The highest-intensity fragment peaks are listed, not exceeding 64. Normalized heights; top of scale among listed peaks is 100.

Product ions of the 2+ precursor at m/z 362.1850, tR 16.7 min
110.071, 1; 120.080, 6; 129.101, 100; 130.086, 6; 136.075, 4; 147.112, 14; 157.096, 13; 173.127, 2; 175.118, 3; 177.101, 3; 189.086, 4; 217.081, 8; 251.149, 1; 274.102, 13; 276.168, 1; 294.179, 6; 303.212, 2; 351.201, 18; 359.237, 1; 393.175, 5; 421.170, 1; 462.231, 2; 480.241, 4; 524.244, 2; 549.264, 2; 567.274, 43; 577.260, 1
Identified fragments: 147.112: y1; 294.179: y2; 351.201: y3; 480.241: y4; 567.274: y5; 157.096: b2; 577.260: b6; 130.086: y1-NH3; 276.168: y2-H2O; 462.231: y4-H2O; 549.264: y5-H2O; 129.101: a2; 189.086: internal-SE-CO; 217.081: internal-SE; 274.102: internal-SEG; 421.170: internal-SEGF; 120.080: immonium F
Top candidate: GVSEGFK
Estimated confidence: 99%
Elemental formula: C32H50N8O11; Monoisotopic mass: 722.3599 Da; Mass error: -6.2 ppm; Backbone bonds with an ion: 5 of 6; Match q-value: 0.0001; Measured neutral mass: 722.355 Da; Stretches of unproven order: G1-V2

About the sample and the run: Protease for the digest: trypsin. The instrument was Orbitrap Exploris 480, and the fragmentation method was HCD.